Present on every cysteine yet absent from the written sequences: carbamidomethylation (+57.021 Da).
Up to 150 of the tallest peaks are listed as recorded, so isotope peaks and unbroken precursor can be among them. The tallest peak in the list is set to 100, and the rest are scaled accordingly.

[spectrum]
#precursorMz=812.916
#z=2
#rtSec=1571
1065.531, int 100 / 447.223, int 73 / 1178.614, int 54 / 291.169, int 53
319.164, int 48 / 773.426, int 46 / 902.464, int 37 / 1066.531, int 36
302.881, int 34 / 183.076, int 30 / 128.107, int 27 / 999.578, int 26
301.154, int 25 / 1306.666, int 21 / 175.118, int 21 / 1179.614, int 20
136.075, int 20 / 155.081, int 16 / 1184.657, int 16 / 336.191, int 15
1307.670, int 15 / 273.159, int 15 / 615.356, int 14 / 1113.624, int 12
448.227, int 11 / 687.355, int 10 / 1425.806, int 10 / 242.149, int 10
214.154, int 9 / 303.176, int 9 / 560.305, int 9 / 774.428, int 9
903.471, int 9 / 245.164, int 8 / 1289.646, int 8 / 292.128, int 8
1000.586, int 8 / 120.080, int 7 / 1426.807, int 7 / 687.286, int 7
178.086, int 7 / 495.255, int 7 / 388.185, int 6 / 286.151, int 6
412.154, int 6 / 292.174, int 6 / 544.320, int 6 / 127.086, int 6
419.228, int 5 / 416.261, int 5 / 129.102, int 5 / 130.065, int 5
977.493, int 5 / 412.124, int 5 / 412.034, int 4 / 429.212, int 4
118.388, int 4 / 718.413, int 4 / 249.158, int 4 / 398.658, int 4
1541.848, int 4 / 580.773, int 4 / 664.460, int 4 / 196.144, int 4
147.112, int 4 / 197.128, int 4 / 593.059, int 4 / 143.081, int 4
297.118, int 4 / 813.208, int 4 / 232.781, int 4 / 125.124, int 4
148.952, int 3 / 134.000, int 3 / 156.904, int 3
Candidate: (ac)-IYQIYEGTAQIQR
Confidence in the match: more likely than not
Other candidates: nothing close
Observed mass: 1623.817 Da
Explained peaks: 128.107 = a1+, 136.075 = Imm-Y, 175.118 = y1+, 214.154 = int(QI-CO), 242.149 = int(QI), 286.151 = y2-NH3+, 291.169 = a2+, 292.128 = int(YQ), 292.174 = a2+ iso1, 301.154 = b2-H2O+, 303.176 = y2+, 319.164 = b2+, 416.261 = y3+, 419.228 = a3+, 429.212 = b3-H2O+, 447.223 = b3+, 448.227 = b3+ iso1, 544.320 = y4+, 560.305 = b4+, 615.356 = y5+, 773.426 = y7+, 774.428 = y7+ iso1, 902.464 = y8+, 903.471 = y8+ iso1, 1065.531 = y9+, 1066.531 = y9+ iso1, 1178.614 = y10+, 1179.614 = y10+ iso1, 1289.646 = y11-NH3+, 1306.666 = y11+, 1307.670 = y11+ iso1

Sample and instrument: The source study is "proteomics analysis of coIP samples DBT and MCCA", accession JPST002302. The specimen is from Mus musculus. Sample conditions: genotype: wild type; treatment: IgG control pull-down. For digestion, trypsin was used. Fragmentation was carried out by HCD, with Q Exactive as the instrument.